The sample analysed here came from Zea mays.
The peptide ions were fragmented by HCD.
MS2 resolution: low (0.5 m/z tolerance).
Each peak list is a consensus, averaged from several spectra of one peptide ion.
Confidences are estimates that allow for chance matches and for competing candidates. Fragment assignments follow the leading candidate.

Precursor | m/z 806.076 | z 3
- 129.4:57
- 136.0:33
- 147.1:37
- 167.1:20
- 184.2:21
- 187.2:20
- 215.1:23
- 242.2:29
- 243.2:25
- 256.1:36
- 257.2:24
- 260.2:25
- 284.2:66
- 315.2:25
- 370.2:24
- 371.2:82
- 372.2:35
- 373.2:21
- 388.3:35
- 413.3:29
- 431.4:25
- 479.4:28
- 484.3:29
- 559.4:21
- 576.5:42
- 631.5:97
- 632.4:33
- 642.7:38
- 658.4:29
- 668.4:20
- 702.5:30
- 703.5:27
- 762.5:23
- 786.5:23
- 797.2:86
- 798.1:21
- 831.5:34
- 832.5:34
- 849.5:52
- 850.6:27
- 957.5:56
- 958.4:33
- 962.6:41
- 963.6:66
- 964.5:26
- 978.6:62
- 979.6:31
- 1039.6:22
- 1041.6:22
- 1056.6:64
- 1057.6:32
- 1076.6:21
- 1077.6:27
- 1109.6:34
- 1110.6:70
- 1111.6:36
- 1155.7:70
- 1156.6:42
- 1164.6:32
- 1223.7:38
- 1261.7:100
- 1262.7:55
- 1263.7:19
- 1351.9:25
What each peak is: 147.1: y1 +K, 388.3: y3 +LQ, 576.5: y5 +ST, 762.5: y7 +SV, 849.5: y8 +S, 978.6: y9 +E, 1164.6: y10 +W, 1261.7: y11 +P, 631.5: y11^2+, 315.2: b2 +KW, 786.5: b6, 957.5: b8 +NG, 479.4: b8^2+, 1056.6: b9 +V, 1155.7: b10 +V, 370.2: y3-18, 658.4: y6-17, 1039.6: b9-17, 559.4: b4 or y5-17, 850.6: y8 isotope, 958.4: b8 isotope, 979.6: y9 isotope, 1057.6: b9 isotope, 1156.6: b10 isotope, 1262.7: y11 isotope
Best hit: KWEDQVNGVVPWESSVSTLQK (0.95)
Modifications: none; Chemical formula: C108H166N28O35; Calculated mass: 2415.2070 Da; Matched intensity: 44%; Backbone bonds with an ion: 12 of 20